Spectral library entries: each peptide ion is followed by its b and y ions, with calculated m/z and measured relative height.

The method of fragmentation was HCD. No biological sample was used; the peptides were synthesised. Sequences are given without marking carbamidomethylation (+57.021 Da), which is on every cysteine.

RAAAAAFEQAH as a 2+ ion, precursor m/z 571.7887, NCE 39
156.077	100	y1
227.114	22	y2
256.651	1	b6^2+
330.185	1	b7^2+
355.172	1	y3
370.220	2	b4
394.706	1	b8^2+
441.257	6	b5
484.215	1	y4
512.294	26	b6
659.362	18	b7
788.405	30	b8
916.464	14	b9
987.501	6	b10

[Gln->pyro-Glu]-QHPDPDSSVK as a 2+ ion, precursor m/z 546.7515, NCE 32
147.113	11	y1
246.181	3	y2
249.098	100	b2
316.666	1	y6^2+
333.213	2	y3
346.151	3	b3
420.245	12	y4
422.706	14	y8^2+
461.178	18	b4
491.235	1	y9^2+
535.272	1	y5
632.325	51	y6
673.258	5	b6
747.352	7	y7
760.290	2	b7
844.405	70	y8
847.322	2	b8

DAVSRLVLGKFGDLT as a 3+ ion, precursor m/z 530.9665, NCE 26
120.066	30	y1
187.071	33	b2
233.150	2	y2
265.140	3	b5^2+
286.140	8	b3
321.682	11	b6^2+
371.216	8	b7^2+
425.737	9	y8^2+
427.758	3	b8^2+
529.273	7	b5
552.266	2	y5
593.851	3	b11^2+
609.864	3	y11^2+
622.362	3	b12^2+
642.357	25	b6
653.380	69	y12^2+
679.875	20	b13^2+
702.914	100	y13^2+
736.417	10	b14^2+
737.383	24	y7
741.425	24	b7
850.467	22	y8
854.509	9	b8
911.531	2	b9

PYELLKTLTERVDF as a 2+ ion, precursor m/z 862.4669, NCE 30
166.086	6	y1
261.123	42	b2
281.113	3	y2
390.166	100	b3
503.250	88	b4
536.283	10	y4
554.803	4	y9^2+
616.334	31	b5
665.325	9	y5
672.880	13	b11^2+
722.414	13	b12^2+
732.409	22	y12^2+
744.429	7	b6
766.373	27	y6
779.927	48	b13^2+
813.940	18	y13^2+
845.477	14	b7
879.457	34	y7
980.505	96	y8
1108.600	80	y9
1188.651	3	b10
1221.684	48	y10
1334.768	21	y11
1463.810	9	y12

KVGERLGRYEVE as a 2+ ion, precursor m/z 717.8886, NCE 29
148.060	11	y1
228.171	5	b2
247.129	11	y2
414.235	5	b4
448.775	22	b8^2+
511.275	29	y8^2+
530.307	8	b9^2+
570.336	10	b5
575.796	4	y9^2+
594.828	100	b10^2+
604.307	11	y10^2+
644.362	53	b11^2+
683.420	3	b6
752.357	6	y6
865.441	13	y7